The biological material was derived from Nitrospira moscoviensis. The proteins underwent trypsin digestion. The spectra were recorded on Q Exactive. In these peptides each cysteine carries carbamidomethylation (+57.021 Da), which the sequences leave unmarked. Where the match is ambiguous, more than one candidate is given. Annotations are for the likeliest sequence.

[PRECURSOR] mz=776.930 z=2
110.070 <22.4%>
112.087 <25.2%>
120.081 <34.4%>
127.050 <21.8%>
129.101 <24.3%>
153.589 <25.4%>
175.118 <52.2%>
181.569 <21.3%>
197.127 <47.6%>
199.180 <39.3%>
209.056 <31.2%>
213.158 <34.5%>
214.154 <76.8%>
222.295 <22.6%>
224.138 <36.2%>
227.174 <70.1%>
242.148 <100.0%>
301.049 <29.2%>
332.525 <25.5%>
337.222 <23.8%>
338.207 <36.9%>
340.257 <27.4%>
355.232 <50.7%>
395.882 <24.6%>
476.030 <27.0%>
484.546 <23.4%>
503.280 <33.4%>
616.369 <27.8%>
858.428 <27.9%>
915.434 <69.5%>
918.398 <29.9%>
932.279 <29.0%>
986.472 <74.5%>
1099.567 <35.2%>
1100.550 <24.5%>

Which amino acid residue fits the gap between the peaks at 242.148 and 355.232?
A gap of 113.084 fits leucine or isoleucine (L/I), residue mass 113.084.

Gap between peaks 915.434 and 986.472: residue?
The residue matching the gap of 71.038 is alanine (A), residue mass 71.037.

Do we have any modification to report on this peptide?
No, there is none to report.

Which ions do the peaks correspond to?
* 503.280 = y4
* 915.434 = y8
* 986.472 = y9 +A
* 242.148 = b2 +QL
* 355.232 = b3 +I
* 129.101 = y1-H2O
* 224.138 = b2-H2O
* 337.222 = b3-H2O
* 338.207 = b3-NH3
* 214.154 = a2
* 199.180 = internal-LI-CO
* 213.158 = internal-IV
* 227.174 = internal-LI

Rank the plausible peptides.
QLIVLAGPEEDQLK
Probability: 99%
Alternatives: nothing close

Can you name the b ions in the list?
b2 and b3.